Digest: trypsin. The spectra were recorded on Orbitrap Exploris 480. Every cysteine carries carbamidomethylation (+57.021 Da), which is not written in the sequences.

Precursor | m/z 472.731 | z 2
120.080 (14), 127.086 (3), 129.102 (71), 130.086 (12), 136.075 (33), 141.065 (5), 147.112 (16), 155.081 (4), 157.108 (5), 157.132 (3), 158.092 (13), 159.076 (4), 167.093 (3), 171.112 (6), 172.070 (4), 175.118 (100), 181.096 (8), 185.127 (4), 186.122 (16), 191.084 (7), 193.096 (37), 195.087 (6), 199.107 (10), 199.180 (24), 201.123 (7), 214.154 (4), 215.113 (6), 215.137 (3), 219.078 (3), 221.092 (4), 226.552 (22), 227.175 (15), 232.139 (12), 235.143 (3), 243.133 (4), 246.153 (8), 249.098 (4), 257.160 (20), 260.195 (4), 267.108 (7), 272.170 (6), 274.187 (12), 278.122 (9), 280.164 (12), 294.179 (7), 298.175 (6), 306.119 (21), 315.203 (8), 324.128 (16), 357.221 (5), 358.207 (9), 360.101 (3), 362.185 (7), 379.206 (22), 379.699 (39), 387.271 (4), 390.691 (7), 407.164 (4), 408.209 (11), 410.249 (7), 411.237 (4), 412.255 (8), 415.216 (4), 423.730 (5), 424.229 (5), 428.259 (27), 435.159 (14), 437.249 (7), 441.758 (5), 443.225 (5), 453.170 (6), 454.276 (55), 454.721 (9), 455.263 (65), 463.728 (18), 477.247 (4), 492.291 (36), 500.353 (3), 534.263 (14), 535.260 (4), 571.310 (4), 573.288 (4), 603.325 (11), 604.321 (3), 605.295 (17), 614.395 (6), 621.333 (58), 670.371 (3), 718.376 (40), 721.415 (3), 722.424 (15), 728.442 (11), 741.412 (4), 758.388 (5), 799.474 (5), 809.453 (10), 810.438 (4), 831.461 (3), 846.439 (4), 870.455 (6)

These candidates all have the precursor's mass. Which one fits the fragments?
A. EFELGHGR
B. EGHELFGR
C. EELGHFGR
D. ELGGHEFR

Candidate B.

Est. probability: 99%
Fragment annotation: 175.118 = y1; 232.139 = y2; 379.206 = y3; 492.291 = y4; 621.333 = y5; 758.388 = y6; 379.699 = y6++; 408.209 = y7++; 324.128 = b3; 453.170 = b4; 157.108 = y1-H2O; 158.092 = y1-NH3; 215.113 = y2-NH3; 603.325 = y5-H2O; 306.119 = b3-H2O; 435.159 = b4-H2O; 159.076 = a2; 463.728 = prec-H2O++; 120.080 = imm F